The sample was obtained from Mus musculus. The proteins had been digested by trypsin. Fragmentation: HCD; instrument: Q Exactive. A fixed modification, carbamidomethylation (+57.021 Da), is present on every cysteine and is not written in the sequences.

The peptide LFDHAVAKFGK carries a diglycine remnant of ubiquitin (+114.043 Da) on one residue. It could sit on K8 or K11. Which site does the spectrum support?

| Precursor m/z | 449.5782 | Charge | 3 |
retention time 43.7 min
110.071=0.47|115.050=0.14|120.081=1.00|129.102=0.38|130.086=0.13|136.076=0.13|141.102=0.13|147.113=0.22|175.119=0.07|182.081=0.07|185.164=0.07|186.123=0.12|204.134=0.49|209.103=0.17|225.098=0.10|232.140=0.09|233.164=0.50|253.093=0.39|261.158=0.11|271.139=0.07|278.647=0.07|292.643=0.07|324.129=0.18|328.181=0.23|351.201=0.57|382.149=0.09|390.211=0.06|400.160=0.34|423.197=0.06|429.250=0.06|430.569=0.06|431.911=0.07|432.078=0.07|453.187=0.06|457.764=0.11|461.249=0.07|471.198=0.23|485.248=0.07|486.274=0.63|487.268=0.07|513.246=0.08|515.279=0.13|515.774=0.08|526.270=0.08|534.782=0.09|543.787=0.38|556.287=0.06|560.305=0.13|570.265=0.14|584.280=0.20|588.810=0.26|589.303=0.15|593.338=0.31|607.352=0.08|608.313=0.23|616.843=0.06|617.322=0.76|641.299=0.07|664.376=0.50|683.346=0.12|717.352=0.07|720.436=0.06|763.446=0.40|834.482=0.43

Modified at K8: LFDHAVAK(gg)FGK. Ion evidence (y1 at 147.113, y2 at 204.134 and y3 at 351.201) fits K8, not K11.

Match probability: 99%
Peak identities: 110.07: Imm-H | 120.08: Imm-F | 129.10: y1-H2O | 130.09: y1-NH3 | 147.11: y1 | 186.12: y2-H2O | 204.13: y2 | 209.10: int. HA | 225.10: int. DH-CO | 233.16: a2 | 253.09: int. DH | 261.16: b2 | 292.64: b5 2+ | 324.13: int. DHA | 351.20: y3 | 390.21: int. K(gg)F | 400.16: int. FDH | 423.20: int. DHAV | 461.25: int. AK(gg)F | 471.20: int. FDHA | 485.25: a4 | 486.27: y8 2+ | 513.25: b4 | 534.78: y9-H2O 2+ | 543.79: y9 2+ | 556.29: a5 | 584.28: b5 | 593.34: y4 | 608.31: y10-H2O 2+ | 617.32: y10 2+ | 664.38: y5 | 683.35: b6 | 763.45: y6 | 834.48: y7